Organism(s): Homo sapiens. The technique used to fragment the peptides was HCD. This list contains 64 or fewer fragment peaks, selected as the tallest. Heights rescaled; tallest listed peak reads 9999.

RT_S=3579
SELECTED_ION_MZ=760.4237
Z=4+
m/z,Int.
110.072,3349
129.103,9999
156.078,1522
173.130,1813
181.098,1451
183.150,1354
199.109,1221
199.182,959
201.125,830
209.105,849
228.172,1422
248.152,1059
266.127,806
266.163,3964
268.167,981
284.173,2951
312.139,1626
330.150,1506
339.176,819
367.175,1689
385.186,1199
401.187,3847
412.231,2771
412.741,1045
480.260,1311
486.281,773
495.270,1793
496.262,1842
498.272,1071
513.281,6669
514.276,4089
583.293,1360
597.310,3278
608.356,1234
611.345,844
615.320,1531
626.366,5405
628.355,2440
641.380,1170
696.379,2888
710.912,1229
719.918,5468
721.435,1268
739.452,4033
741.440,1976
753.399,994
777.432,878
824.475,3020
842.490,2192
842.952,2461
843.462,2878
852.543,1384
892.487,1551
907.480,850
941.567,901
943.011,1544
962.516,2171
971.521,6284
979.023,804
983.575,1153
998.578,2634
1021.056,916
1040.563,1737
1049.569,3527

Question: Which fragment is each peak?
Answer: 284.173 = y2, 412.231 = y4, 513.281 = y5, 626.366 = y6, 739.452 = y7, 852.543 = y8, 983.575 = y9, 719.918 = y13^2, 777.432 = y14^2, 842.952 = y15^2, 892.487 = y16^2, 943.011 = y17^2, 971.521 = y18^2, 1021.056 = y19^2, 1049.569 = y20^2, 228.172 = b2, 628.355 = b6, 741.440 = b7, 842.490 = b8, 998.578 = b10, 979.023 = b19^2, 129.103 = y1-H2O, 266.163 = y2-H2O, 495.270 = y5-H2O, 608.356 = y6-H2O, 721.435 = y7-H2O, 710.912 = y13-H2O^2, 962.516 = y18-H2O^2, 1040.563 = y20-H2O^2, 824.475 = b8-H2O, 412.741 = b8-H2O^2, 173.130 = internal TV-CO, 181.098 = internal PT-H2O, 199.109 = internal PT, 201.125 = internal TV, 209.105 = internal AH, 266.127 = internal GAH, 312.139 = internal PTM-H2O, 330.150 = internal PTM, 367.175 = internal TGAH, 401.187 = internal PTMA, 514.276 = internal PTMAL, 615.320 = internal PTMALT, 110.072 = imm H

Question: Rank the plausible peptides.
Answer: KVPTMALTVGVGTVMDAREVMILITGAHK
Assignment confidence: 99%
Competing matches: none